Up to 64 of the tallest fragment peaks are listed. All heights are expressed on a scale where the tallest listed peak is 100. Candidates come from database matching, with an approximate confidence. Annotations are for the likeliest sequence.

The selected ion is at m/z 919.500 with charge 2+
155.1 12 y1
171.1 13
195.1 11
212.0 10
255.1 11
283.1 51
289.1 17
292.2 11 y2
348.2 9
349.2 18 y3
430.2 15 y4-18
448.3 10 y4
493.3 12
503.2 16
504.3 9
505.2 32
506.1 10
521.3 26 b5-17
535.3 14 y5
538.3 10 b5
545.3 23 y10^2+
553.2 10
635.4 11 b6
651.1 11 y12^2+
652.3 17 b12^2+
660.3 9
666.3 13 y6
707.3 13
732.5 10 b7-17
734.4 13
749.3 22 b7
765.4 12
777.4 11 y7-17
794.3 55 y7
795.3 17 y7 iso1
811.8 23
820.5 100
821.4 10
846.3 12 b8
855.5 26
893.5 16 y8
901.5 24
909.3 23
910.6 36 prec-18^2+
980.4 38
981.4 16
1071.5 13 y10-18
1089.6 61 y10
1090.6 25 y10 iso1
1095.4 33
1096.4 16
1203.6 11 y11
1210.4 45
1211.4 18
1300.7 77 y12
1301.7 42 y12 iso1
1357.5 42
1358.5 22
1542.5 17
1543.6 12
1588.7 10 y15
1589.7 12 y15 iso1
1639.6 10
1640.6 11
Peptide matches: {"K(+8)ISSNPNPVVQMSVGHK(+8)": 0.99}
Modified residues: a heavy SILAC label on K1 and a heavy SILAC label on K17 | Backbone bonds with an ion: 13 of 16 | Taxon: Homo sapiens | Residues whose order the peaks leave open: K1-I2, S3-N5

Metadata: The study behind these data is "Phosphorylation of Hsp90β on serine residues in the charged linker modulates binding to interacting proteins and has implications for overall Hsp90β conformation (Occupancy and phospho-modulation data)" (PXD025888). The sample was taken from Homo sapiens. Spectrometer: Orbitrap Fusion. Low-resolution MS/MS; allow 0.5 m/z on fragment masses.